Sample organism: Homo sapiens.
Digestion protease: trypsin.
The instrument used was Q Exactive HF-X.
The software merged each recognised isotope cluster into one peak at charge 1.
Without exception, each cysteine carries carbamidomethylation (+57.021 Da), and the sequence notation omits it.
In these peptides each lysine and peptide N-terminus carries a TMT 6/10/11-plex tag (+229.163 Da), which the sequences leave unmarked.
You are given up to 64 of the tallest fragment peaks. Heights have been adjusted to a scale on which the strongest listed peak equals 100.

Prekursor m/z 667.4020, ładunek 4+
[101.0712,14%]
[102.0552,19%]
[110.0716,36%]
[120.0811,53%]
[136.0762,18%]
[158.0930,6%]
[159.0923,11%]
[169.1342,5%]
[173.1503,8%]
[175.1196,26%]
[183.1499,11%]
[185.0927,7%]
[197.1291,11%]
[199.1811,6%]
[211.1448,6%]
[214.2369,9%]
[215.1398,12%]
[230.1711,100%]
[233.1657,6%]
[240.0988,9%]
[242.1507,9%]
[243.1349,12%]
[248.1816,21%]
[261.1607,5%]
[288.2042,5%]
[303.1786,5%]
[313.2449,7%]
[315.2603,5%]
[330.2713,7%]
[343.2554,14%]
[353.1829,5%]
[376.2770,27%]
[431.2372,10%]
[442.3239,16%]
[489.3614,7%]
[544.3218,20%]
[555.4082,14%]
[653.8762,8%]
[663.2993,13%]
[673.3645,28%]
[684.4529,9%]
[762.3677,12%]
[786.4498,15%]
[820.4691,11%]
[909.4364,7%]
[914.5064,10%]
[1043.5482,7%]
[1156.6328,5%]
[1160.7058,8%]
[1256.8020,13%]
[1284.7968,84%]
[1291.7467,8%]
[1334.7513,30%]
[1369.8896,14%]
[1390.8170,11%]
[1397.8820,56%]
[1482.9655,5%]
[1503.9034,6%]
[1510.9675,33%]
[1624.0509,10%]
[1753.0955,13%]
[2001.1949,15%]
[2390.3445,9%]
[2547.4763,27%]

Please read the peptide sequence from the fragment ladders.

The precursor's neutral mass is 2665.579 Da, given m/z 667.4020 and charge 4+.

Take water plus a proton (19.018) as the start and read the y series from the C-terminus:
y1 175.1196: +156.1018 = R
y2 303.1786: +128.0590 = Q
y3 431.2372: +128.0586 = Q
y4 544.3218: +113.0846 = L/I
y5 673.3645: +129.0427 = E
y6 786.4498: +113.0853 = L/I
y7 914.5064: +128.0566 = Q
y8 1043.5482: +129.0418 = E
y9 1156.6328: +113.0846 = L/I
Difference between MH+ and the last y ion: 1509.95 = a gap (residues unknown)

Reading the b ions from the N-terminus, with a proton (1.007) as the start:
b1 343.2554: +342.2481 = L/I with the terminal +229.16
b2 442.3239: +99.0685 = V
b3 555.4082: +113.0843 = L/I
b4 684.4529: +129.0447 = E
b? 1284.7968: +600.3439 = a gap (residues unknown)
b? 1397.8820: +113.0852 = L/I
b? 1510.9675: +113.0855 = L/I
b? 1624.0509: +113.0834 = L/I
b? 1753.0955: +129.0446 = E

These steps get as far as LVLE<gap 600.3439>LLLEQLELQQR, leaving the gaps open. L stands for leucine or isoleucine, which have the same mass.

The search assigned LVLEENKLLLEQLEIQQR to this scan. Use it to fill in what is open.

- ENK(tmt): calculated 600.343, observed 600.3439
The peptide's calculated mass is 2665.578 Da.

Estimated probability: 99%
Marked peaks: 101.07 -> Q immonium; 102.06 -> E immonium; 158.09 -> y1-17; 175.12 -> y1; 230.17 -> tag ion; 303.18 -> y2; 315.26 -> a1; 343.26 -> b1; 431.24 -> y3; 442.32 -> b2; 544.32 -> y4; 555.41 -> b3; 673.36 -> y5; 684.45 -> b4; 786.45 -> y6; 914.51 -> y7; 1043.55 -> y8; 1156.63 -> y9; 1256.80 -> a7; 1284.80 -> b7; 1369.89 -> a8; 1397.88 -> b8; 1482.97 -> a9; 1510.97 -> b9; 1624.05 -> b10; 1753.10 -> b11